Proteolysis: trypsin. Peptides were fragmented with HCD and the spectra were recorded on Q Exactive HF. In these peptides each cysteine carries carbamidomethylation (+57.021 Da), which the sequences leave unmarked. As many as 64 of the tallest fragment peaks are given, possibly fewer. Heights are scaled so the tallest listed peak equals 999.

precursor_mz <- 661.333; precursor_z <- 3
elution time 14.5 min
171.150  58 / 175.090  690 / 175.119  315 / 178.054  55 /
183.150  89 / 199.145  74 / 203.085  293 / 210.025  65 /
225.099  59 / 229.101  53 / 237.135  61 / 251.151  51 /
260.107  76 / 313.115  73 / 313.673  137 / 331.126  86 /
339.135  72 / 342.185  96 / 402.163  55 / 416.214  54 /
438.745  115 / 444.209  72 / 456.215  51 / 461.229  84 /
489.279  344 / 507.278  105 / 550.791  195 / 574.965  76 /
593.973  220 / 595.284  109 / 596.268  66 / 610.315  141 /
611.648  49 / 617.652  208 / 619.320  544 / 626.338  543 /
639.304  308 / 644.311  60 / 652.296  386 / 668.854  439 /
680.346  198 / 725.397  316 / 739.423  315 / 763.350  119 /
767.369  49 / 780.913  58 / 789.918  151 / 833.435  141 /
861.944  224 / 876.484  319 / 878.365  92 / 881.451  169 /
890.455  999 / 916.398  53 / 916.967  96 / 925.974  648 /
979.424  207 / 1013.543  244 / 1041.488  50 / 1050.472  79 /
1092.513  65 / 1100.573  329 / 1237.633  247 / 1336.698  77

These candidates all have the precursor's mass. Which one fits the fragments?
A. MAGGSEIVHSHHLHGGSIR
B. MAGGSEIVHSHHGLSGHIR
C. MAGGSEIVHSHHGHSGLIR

Which one? A, MAGGSEIVHSHHLHGGSIR.

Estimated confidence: 99%
Annotation: 175.12 (y1), 489.28 (y5), 626.34 (y6), 313.67 (y6^2), 739.42 (y7), 876.48 (y8), 438.75 (y8^2), 1013.54 (y9), 507.28 (y9^2), 1100.57 (y10), 550.79 (y10^2), 1237.63 (y11), 619.32 (y11^2), 1336.70 (y12), 668.85 (y12^2), 725.40 (y13^2), 789.92 (y14^2), 833.44 (y15^2), 861.94 (y16^2), 574.97 (y16^3), 890.46 (y17^2), 593.97 (y17^3), 925.97 (y18^2), 617.65 (y18^3), 203.09 (b2), 260.11 (b3), 610.32 (y11-H2O^2), 780.91 (y14-H2O^2), 881.45 (y17-H2O^2), 916.97 (y18-H2O^2), 175.09 (a2), 225.10 (int(HS)), 237.14 (int(VH)), 251.15 (int(HL)), 331.13 (int(GGSE)), 461.23 (int(VHSH))